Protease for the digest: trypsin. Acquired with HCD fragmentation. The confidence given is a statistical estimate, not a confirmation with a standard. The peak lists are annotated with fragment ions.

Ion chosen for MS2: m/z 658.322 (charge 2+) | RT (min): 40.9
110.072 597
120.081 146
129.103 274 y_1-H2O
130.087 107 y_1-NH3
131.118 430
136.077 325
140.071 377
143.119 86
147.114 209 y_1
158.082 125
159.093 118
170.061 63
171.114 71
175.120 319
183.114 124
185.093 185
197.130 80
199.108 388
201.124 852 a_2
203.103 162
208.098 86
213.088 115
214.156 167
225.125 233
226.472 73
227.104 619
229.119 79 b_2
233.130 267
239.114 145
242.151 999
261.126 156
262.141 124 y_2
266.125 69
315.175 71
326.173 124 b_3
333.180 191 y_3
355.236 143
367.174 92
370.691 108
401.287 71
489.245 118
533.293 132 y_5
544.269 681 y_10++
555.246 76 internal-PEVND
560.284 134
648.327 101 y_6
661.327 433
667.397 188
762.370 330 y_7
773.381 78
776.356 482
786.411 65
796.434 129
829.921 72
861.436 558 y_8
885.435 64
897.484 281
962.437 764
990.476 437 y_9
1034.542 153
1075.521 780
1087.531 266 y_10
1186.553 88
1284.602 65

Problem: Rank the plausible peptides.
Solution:
1) DLPEVNDSIADK | 0.99
Likely co-fragmented peptide: LQIWDTAGQER (2+, m/z 658.83): y_1 175.12, b_2 242.15, b_3 355.24, y_4 489.25, y_5 560.28, y_6 661.33, y_7 776.36, y_8 962.44, y_9 1075.52